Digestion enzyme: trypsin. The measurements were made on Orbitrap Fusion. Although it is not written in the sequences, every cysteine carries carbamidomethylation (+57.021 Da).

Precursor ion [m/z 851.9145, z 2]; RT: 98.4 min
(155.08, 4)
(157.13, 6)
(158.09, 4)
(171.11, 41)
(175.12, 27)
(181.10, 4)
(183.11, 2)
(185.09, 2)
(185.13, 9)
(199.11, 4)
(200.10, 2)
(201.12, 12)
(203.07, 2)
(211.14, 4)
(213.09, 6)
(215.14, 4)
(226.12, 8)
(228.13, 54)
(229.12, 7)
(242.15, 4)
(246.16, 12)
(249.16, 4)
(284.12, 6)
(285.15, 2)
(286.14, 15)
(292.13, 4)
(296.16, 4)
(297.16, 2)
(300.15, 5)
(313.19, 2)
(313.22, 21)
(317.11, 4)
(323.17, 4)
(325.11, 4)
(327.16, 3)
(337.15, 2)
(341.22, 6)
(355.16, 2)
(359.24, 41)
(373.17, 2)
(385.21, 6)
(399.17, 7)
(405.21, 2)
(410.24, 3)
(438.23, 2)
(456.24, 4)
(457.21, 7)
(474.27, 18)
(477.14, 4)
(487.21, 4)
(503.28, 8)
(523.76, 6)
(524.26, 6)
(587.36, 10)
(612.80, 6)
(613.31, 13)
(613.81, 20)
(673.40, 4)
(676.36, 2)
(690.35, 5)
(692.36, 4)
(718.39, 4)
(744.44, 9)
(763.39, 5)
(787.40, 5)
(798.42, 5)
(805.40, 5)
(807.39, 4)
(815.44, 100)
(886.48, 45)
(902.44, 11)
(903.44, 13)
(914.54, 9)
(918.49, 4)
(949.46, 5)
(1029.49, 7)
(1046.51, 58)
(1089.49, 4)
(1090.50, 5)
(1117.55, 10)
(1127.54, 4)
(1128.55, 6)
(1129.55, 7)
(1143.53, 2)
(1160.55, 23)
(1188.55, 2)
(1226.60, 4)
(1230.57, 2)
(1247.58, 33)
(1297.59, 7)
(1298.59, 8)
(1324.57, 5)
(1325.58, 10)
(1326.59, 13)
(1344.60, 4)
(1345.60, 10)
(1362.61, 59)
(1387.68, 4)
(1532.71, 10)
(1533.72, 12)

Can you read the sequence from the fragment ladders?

From precursor m/z 851.9145 and charge 2+, the neutral mass comes to 1701.814 Da.

The y series is read from the C-terminus and starts from water plus a proton (19.018):
y1 175.12: +156.10 = R
y2 246.16: +71.04 = A
y3 359.24: +113.08 = L/I
y4 474.27: +115.03 = D
y5 587.36: +113.09 = L/I
y6 718.39: +131.03 = M
y7 815.44: +97.05 = P
y8 886.48: +71.04 = A
y9 1046.51: +160.03 = C(+57.02)
y10 1160.55: +114.04 = N
y11 1247.58: +87.03 = S
y12 1362.61: +115.03 = D
y14 1532.71: +170.10 = possibly A + V, or G + L/I (order not shown)
From the final y ion to the full peptide (MH+): 170.11 = possibly A + V, or G + L/I (order not shown)

b series from the N-terminal end, starting value H+ (1.007):
b2 171.11: +170.10 = possibly A + V, or G + L/I (order not shown)
b3 228.13: +57.02 = G
b4 341.22: +113.09 = L/I
b5 456.24: +115.02 = D
b? 1344.60: +888.36 = a gap of unknown composition
Last b ion to MH+ minus water: 340.21 = a gap of unknown composition

These steps get as far as {170.10}GLDSNCAPMLDLAR, leaving the gaps open. L stands for leucine or isoleucine, which have the same mass.

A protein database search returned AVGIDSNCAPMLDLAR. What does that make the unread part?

- AV: calculated 170.106, observed 170.10
Calculated mass 1701.818 Da; observed 1701.814 Da.

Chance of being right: 0.99
Peak labels: 157.13 is LA-28 internal; 158.09 is y1-17; 171.11 is b2; 175.12 is y1; 185.13 is LA internal; 201.12 is ID-28 internal; 203.07 is DS internal; 228.13 is b3; 229.12 is ID internal; 246.16 is y2; 286.14 is GID internal; 300.15 is DLA internal; 313.22 is a4; 317.11 is DSN internal; 341.22 is b4; 359.24 is y3; 373.17 is GIDS internal; 385.21 is VGID internal; 438.23 is b5-18; 456.24 is b5; 457.21 is PMLD internal; 474.27 is y4; 477.14 is DSNC internal; 523.76 is y9(2+); 524.26 is y9(2+)+i; 587.36 is y5; 718.39 is y6; 798.42 is y7-17; 807.39 is y15-18(2+); 815.44 is y7; 886.48 is y8; 1029.49 is y9-17; 1046.51 is y9; 1143.53 is y10-17; 1160.55 is y10; 1230.57 is y11-17; 1247.58 is y11; 1326.59 is b13-18; 1344.60 is b13; 1345.60 is y12-17; 1362.61 is y12; 1532.71 is y14; 1533.72 is y14+i
Further peaks fit a co-eluting peptide: IYQAETVLPTMSVAPGESAEVTTR, charge 3, m/z 850.76; its peaks: 405.21 is b3; 676.36 is y6; 763.39 is y7; 918.49 is b8; 949.46 is y9; 1117.55 is y11